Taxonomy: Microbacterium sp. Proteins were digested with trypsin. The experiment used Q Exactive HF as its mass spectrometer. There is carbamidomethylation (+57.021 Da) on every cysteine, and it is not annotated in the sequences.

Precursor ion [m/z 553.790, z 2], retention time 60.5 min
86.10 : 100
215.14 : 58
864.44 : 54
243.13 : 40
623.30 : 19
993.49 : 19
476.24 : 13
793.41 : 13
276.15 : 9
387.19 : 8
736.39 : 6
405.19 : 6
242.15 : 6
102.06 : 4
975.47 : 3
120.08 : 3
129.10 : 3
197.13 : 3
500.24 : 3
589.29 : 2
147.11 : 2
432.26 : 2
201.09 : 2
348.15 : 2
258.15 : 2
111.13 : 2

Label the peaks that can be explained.
147.11 y1, 276.15 y2, 405.19 y3, 476.24 y4, 623.30 y5, 736.39 y6, 793.41 y7, 864.44 y8, 993.49 y9, 243.13 b2, 129.10 y1-H2O, 258.15 y2-H2O, 387.19 y3-H2O, 975.47 y9-H2O, 215.14 a2, 201.09 internal-EA, 242.15 internal-AGL, 348.15 internal-FAE, 86.10 imm L/I, 102.06 imm E, 120.08 imm F

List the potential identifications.
IEAGLFAEEK
Estimated probability: 0.99

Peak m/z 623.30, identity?
The peak at m/z 623.30 belongs to y5, i.e. the last 5 residues (FAEEK), charge 1+.

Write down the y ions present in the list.
y1, y2, y3, y4, y5, y6, y7, y8 and y9.